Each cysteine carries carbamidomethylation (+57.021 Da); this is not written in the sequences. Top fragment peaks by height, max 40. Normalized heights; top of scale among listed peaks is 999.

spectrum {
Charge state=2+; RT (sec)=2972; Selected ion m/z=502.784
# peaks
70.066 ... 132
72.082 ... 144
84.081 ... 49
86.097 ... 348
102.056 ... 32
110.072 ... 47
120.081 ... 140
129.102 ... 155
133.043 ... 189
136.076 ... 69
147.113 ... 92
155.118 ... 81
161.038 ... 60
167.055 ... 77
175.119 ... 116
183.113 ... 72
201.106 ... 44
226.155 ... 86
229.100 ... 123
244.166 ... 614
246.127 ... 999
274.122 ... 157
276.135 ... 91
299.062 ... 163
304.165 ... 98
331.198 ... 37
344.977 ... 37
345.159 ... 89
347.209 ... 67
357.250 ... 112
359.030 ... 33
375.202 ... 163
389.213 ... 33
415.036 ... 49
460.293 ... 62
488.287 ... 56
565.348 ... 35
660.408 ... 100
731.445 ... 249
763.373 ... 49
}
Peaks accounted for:
147.113: y1 +K
244.166: y2 +P
357.250: y3 +L
660.408: y6 +GFV
731.445: y7 +A
274.122: b2 +CL
345.159: b3 +A
129.102: y1-18
226.155: y2-18
133.043: a1
246.127: a2
276.135: int AGF
304.165: int GFV
375.202: int AGFV
70.066: P immonium
72.082: V immonium
84.081: K-17 immonium
86.097: L/I immonium
120.081: F immonium
First choice: CLAGFVLPK (confidence 0.99)
Modified residues: only the fixed ones; Formula: C47H77N11O11S; Backbone bonds with an ion: 5 of 8; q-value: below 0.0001; Protein: ATP/GTP-binding protein (FRAAL5890, Q0RDF4); Residues: 129-137; Neutral mass: 1003.553 Da; Stretches of unproven order: C1-L2, G4-V6

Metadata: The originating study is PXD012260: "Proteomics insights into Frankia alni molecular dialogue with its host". organism=Frankia alni ACN14a. Recorded for this sample: strain: ACN14a. The proteins had been digested by trypsin. For these measurements the instrument was Q Exactive.